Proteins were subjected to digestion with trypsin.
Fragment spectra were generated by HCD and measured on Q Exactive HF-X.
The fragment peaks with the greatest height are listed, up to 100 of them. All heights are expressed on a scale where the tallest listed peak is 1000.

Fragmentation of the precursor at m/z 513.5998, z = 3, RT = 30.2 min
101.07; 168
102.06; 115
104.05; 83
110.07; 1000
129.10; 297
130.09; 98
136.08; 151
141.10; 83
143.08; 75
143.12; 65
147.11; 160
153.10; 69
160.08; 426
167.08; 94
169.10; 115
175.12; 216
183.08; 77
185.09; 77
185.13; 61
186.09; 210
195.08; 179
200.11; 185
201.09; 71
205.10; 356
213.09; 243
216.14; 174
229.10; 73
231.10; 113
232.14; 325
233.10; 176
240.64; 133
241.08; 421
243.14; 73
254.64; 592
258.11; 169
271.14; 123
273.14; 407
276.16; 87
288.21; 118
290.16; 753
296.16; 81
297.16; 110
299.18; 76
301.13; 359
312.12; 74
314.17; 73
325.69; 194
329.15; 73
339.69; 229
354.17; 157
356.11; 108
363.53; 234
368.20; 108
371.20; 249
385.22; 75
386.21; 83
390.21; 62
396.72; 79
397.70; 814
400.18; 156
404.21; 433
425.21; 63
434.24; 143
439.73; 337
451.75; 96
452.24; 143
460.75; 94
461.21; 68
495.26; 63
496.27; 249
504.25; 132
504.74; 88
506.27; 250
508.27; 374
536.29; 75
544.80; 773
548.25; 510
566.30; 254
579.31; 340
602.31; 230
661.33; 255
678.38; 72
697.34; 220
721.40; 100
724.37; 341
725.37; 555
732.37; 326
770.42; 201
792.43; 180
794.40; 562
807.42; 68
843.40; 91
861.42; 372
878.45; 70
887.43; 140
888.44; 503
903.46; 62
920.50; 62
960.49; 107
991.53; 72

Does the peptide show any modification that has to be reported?
No modifications to list.

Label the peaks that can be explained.
175.12 y1 +R
232.14 y2 +G
548.25 y5 +SND
661.33 y6 +L
732.37 y7 +A
861.42 y8 +E
960.49 y9 +V
371.20 b3 +RVD
508.27 b4 +H
254.64 b4^2
579.31 b5 +A
290.16 b5^2
678.38 b6 +V
339.69 b6^2
807.42 b7 +E
404.21 b7^2
878.45 b8 +A
439.73 b8^2
496.27 b9^2 +L
843.40 y8-H2O
296.16 internal EAL-H2O
314.17 internal EAL
386.21 internal ALSN
102.06 imm. E
110.07 imm. H

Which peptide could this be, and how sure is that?
RVDHAVEALSNDGR 0.99

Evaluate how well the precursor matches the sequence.
That is an error of +11.6 ppm, since the calculated m/z is 513.5938.

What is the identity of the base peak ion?
It is imm. H at m/z 110.07: the immonium ion of histidine.